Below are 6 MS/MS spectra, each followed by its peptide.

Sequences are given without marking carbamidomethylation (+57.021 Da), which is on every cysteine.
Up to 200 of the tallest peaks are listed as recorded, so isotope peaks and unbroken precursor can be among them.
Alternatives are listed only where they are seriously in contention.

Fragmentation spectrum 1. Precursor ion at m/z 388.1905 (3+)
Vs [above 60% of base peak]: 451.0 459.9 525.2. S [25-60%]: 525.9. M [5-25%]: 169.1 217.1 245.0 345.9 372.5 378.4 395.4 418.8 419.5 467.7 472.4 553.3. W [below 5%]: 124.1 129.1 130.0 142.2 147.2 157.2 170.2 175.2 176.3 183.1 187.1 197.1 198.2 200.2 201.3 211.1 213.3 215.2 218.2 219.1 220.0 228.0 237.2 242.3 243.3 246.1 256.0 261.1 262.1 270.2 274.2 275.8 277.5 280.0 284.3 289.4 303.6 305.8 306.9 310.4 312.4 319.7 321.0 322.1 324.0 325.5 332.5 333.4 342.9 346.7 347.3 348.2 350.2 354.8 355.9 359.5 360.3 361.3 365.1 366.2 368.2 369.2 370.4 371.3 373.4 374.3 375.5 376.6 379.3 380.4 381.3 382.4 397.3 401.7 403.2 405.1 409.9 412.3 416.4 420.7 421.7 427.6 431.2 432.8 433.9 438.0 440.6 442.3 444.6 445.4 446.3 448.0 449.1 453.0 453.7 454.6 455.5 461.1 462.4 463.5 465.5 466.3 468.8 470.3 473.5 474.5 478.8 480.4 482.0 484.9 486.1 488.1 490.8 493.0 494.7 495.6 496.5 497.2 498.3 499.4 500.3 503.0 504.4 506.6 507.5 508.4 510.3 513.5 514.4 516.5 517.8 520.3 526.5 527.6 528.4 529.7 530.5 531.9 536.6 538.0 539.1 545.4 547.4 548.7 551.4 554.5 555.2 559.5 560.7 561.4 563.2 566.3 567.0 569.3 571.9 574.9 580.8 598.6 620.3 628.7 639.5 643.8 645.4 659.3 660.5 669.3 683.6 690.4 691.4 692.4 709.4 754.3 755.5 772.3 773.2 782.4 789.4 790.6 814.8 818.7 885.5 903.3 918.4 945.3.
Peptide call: LMEVHGDYAK
Conf.: 0.99
Measured neutral mass: 1161.550 Da
Fragment assignments:
217.1: a2
245.0: b2
277.5: y5^2
305.8: b5^2
345.9: y6^2
381.3: y3
382.4: y3 M+1
395.4: y7^2
451.0: y8-H2O^2
459.9: y8^2
525.2: y9^2
553.3: y5
690.4: y6
691.4: y6 M+1

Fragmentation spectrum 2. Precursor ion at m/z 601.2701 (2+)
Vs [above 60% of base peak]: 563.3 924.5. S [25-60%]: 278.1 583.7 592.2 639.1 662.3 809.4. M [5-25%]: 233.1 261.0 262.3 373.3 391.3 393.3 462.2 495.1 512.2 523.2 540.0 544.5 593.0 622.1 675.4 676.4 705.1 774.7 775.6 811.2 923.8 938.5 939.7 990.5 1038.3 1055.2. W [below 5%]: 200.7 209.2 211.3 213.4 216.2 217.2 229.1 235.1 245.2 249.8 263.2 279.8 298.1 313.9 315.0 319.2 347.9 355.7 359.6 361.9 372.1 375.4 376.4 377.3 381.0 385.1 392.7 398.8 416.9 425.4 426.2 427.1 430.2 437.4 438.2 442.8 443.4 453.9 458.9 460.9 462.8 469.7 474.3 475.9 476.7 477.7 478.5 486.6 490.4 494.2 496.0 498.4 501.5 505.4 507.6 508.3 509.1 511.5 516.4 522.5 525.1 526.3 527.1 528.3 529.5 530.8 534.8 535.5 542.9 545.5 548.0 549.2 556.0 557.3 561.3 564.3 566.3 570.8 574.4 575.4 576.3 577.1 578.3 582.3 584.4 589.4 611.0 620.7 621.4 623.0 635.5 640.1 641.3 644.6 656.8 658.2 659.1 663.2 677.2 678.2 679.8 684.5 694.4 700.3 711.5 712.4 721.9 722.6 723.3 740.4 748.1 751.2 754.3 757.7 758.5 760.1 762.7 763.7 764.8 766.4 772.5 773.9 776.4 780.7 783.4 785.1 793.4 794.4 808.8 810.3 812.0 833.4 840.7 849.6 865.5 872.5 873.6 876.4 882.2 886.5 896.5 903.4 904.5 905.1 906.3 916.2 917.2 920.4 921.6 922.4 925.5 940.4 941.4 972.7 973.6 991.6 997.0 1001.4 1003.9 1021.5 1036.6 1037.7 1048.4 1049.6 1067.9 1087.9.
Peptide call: YNDFVTAEDK
Conf.: 0.99
Organism: Oryza sativa; Measured neutral mass: 1200.526 Da
Fragment assignments:
261.0: b2-NH3
262.3: y2
278.1: b2
391.3: y3
393.3: b3
462.2: y4
512.2: a4
523.2: b4-NH3
540.0: b4
563.3: y5
564.3: y5 M+1
592.2: precursor-H2O^2
622.1: b5-NH3
623.0: b5-NH3 M+1
639.1: b5
640.1: b5 M+1
662.3: y6
663.2: y6 M+1
740.4: b6
793.4: b7-H2O
809.4: y7
810.3: y7 M+1
811.2: b7
812.0: b7 M+1
922.4: b8-H2O
924.5: y8
925.5: y8 M+1
940.4: b8
941.4: b8 M+1
1038.3: y9 or b9-NH3

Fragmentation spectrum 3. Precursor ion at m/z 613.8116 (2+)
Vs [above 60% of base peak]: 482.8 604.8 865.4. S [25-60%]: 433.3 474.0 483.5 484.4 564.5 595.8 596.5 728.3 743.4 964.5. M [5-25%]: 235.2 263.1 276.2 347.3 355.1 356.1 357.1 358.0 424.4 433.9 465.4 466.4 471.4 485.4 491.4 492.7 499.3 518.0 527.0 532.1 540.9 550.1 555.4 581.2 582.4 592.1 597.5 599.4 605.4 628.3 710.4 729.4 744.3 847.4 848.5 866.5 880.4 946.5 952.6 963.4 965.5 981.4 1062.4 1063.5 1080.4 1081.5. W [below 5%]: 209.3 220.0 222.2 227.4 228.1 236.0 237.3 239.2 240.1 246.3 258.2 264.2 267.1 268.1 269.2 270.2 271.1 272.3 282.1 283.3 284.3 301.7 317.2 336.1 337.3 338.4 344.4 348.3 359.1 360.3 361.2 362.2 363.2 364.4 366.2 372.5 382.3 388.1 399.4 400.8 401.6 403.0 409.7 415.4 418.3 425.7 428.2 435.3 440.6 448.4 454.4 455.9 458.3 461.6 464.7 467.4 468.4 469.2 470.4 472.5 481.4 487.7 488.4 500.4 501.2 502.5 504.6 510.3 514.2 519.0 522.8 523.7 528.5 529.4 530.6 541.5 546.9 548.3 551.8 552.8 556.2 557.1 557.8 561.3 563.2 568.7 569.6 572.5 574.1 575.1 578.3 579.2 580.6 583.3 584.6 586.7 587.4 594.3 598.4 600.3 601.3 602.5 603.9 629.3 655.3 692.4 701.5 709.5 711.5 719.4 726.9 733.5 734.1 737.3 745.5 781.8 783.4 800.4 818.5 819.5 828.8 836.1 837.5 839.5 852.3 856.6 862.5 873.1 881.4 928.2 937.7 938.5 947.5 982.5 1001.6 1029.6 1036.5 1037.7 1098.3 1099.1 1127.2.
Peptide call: VYVHEDHTVK
Conf.: 0.99
Measured neutral mass: 1225.609 Da
Fragment assignments:
235.2: a2
246.3: y2
263.1: b2
347.3: y3
362.2: b3
363.2: b3 M+1
424.4: y7-H2O^2
433.3: y7^2
466.4: y4-H2O
471.4: a4
474.0: y8-H2O^2
481.4: b4-H2O
482.8: y8^2
484.4: y4
485.4: y4 M+1
491.4: b8^2
499.3: b4
500.4: b4 M+1
564.5: y9^2
599.4: y5
604.8: precursor-H2O^2
628.3: b5
629.3: b5 M+1
710.4: y6-H2O
711.5: y6-H2O M+1
728.3: y6
729.4: y6 M+1
743.4: b6
744.3: b6 M+1
847.4: y7-H2O
865.4: y7
866.5: y7 M+1
880.4: b7
881.4: b7 M+1
946.5: y8-H2O
964.5: y8
965.5: y8 M+1
981.4: b8
982.5: b8 M+1
1080.4: b9
1081.5: b9 M+1

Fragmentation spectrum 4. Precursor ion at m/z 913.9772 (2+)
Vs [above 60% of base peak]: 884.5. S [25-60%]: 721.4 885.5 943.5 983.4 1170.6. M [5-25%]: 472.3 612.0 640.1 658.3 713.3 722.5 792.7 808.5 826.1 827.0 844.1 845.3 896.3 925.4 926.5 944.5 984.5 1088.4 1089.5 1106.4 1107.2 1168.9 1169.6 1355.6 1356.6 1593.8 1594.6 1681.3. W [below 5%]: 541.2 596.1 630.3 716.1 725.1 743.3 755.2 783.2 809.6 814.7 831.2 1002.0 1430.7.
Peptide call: IVTSAWWVYPYQVSK
Conf.: 0.99
Measured neutral mass: 1825.940 Da
Fragment assignments:
472.3: b5
630.3: a6
658.3: b6
721.4: y6
722.5: y6 M+1
884.5: y7
885.5: y7 M+1
925.4: b8-H2O
926.5: b8-H2O M+1
943.5: b8
944.5: b8 M+1
983.4: y8
984.5: y8 M+1
1088.4: b9-H2O
1089.5: b9-H2O M+1
1169.6: y9
1355.6: y10
1593.8: b13

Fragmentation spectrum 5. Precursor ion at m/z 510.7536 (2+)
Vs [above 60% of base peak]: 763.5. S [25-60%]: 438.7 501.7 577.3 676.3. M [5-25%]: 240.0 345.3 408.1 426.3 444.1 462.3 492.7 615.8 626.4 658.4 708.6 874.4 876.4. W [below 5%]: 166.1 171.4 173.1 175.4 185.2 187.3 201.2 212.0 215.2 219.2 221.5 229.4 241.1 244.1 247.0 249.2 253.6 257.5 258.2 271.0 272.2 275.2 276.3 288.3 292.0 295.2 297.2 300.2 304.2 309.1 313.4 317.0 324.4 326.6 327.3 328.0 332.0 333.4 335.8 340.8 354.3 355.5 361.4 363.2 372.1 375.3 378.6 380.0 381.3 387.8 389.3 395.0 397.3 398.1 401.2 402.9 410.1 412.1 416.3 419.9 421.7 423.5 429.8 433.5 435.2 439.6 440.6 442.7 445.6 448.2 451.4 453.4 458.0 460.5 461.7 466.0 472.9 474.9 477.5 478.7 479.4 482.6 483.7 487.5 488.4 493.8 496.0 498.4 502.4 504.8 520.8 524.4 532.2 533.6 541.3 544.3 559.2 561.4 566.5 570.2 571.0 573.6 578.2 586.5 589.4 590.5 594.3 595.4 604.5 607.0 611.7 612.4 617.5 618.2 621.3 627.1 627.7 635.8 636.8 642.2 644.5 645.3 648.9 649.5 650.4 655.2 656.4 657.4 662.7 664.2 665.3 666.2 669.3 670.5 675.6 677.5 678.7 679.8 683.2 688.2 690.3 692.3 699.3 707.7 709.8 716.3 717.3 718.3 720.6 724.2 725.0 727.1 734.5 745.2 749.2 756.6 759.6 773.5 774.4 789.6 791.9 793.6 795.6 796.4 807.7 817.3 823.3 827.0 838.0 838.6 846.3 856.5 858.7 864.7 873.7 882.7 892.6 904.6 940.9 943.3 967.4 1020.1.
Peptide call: GSISVDWEK
Conf.: 0.99
Measured neutral mass: 1019.493 Da
Fragment assignments:
240.0: b3-H2O
327.3: b4-H2O
345.3: b4
426.3: b5-H2O
438.7: y7^2
444.1: b5
462.3: y3
501.7: precursor-H2O^2
577.3: y4
578.2: y4 M+1
658.4: y5-H2O
676.3: y5
677.5: y5 M+1
763.5: y6
874.4: b8
876.4: y7

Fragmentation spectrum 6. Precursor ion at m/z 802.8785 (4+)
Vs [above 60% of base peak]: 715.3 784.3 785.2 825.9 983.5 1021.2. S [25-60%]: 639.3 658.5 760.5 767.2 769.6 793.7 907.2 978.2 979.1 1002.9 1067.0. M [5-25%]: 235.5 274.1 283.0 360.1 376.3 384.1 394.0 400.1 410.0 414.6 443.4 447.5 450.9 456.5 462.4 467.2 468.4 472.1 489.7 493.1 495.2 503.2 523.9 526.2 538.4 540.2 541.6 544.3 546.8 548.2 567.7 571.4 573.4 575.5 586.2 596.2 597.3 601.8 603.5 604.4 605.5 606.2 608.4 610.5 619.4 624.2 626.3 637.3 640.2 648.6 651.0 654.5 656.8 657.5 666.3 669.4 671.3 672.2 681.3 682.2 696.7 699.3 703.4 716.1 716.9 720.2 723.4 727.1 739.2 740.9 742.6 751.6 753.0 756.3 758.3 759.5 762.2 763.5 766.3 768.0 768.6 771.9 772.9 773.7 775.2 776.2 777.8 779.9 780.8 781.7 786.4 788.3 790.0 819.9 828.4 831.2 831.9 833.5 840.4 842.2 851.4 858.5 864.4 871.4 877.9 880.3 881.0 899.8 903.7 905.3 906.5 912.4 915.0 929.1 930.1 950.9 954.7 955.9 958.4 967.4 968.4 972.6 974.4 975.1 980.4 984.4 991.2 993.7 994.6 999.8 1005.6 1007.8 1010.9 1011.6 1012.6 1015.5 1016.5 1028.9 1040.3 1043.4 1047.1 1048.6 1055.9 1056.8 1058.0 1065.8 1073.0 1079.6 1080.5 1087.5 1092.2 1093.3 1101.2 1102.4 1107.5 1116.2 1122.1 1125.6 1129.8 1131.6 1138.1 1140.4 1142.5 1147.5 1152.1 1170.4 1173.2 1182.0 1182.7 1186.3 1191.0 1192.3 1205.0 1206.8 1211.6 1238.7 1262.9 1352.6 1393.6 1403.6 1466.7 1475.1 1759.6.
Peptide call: GSLTDGSVFDSSYDRGDPFEFTLGNGQVIK
Conf.: 0.90
Organism: Oryza sativa; Measured neutral mass: 3207.485 Da
Fragment assignments:
526.2: y5-H2O
544.3: y5
658.5: y6
699.3: b8-H2O
715.3: y7
785.2: b15-H2O^2
828.4: y8
864.4: b9
912.4: y9-NH3 or y25^3
929.1: b18^2
1067.0: b20^2
1140.4: b21^2
1173.2: y21^2
1191.0: b22^2
1352.6: y12
1475.1: b28^2
1759.6: b17

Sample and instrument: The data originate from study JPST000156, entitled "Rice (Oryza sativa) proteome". Derived from Oryza sativa. Shotgun proteogenomics of undifferentiated cultured rice cells to build a proteome database that maps peptides to the rice genome and finds novel gene features. Tryptic digests were analysed unfractionated or after strong cation exchange or isoelectric focusing fractionation. The protease here was trypsin. Instrument used: LTQ Orbitrap. Fragments were measured at unit resolution, so match them within 0.5 m/z.